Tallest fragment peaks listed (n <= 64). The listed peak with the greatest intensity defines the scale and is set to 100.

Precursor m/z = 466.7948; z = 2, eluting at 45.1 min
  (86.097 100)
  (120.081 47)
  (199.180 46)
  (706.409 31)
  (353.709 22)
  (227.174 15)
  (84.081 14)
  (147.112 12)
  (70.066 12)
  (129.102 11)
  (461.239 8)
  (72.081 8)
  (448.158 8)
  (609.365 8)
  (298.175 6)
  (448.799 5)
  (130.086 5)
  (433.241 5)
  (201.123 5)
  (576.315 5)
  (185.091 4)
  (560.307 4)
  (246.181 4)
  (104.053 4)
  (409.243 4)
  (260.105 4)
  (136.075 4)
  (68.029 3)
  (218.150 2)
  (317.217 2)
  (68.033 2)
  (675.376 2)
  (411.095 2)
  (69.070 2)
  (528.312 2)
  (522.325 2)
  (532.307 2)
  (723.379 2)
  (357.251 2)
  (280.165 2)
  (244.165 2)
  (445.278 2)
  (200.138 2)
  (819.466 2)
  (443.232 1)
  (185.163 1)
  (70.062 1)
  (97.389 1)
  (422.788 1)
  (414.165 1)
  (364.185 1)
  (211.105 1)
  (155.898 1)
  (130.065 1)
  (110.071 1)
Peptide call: ILPSLYVK
Posterior probability: 0.99
Elemental formula: C46H77N9O11; Calculated mass: 931.5743 Da; Share of listed intensity explained: 73%; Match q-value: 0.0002; From protein: U3 small nucleolar RNA-associated protein 20 (UTP20, P35194); Organism: Saccharomyces cerevisiae; Precursor neutral mass: 931.575 Da; Residues the ladder does not order: none
Annotated peaks: immonium L/I at 86.10, a2 at 199.18, y6 at 706.41, y6^2 at 353.71, b2 at 227.17, immonium K-17 at 84.08, y1 at 147.11, immonium P at 70.07, y1-18 at 129.10, int PSLY at 461.24, immonium V at 72.08, y5 at 609.37, int LPS at 298.18, y1-17 at 130.09, int SL at 201.12, int PS at 185.09, int PSLYV at 560.31, y2 at 246.18, y3 at 409.24, immonium Y at 136.08, y4 at 522.33, int LPS-18 at 280.17, int SLY at 364.19

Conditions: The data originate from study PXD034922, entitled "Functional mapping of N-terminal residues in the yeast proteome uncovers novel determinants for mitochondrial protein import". Source organism: Saccharomyces cerevisiae. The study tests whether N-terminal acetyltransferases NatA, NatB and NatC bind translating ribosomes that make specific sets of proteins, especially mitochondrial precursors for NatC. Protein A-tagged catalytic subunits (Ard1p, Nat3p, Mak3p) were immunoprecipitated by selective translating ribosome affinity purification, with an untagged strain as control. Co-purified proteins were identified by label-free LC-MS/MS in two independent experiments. Sample details: strain: BY4741; material: cells; genotype: NAT3-protein A tagged; treatment: bait Nat3p (NatB); extract: IgG affinity purification of translating ribosomes (sel-TRAP). Proteolytic enzyme: trypsin. These are HCD spectra acquired on Q Exactive.